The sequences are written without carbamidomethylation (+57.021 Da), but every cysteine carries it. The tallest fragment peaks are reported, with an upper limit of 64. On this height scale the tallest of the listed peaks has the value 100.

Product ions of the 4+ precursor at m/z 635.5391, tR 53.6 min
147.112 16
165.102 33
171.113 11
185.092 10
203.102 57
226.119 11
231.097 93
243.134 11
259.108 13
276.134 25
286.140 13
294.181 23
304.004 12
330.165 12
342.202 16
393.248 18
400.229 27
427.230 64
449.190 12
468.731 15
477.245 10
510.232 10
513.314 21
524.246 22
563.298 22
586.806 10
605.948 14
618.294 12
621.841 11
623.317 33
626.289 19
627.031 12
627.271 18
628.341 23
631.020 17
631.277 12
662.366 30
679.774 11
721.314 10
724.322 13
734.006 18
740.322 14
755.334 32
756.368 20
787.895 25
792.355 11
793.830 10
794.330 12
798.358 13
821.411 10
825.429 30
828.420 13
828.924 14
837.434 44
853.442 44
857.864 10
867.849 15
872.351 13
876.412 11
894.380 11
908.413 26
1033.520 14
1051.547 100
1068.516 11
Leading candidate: FQSSHHPSDM(ox)TSLDQYVERMK, secure
Modifications: oxidation on M10
Theoretical neutral mass: 2538.1268 Da
Precursor mass error: +0.2 ppm
Cleavages seen: 10 of 20
Species: Bos taurus
Measured neutral mass: 2538.127 Da
Peaks accounted for:
147.112	y1
259.108	b2-NH3
276.134	b2
449.190	int SSHH
468.731	y7-NH3++
477.245	y7++
563.298	y4
605.948	y15+++
631.277	prec-NH3++++
662.366	y5
679.774	b12++
724.322	b6
755.334	y19+++
793.830	b14++
794.330	b14++ 13C
798.358	b20+++
825.429	y6
857.864	b15++
908.413	b8
1068.516	y8
Likely also present: TEVTGDHIPTPQDLPQR (3+, m/z 635.32): b2 231.097, b3 330.165, y3 400.229, y4 513.314, y5 628.341, b7 740.322

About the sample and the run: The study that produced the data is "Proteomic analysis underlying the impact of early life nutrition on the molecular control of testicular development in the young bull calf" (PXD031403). Taxonomy: Bos taurus. Conditions of this sample: material: testes parenchyma. Protease: trypsin. Run on Q Exactive, fragmented with HCD.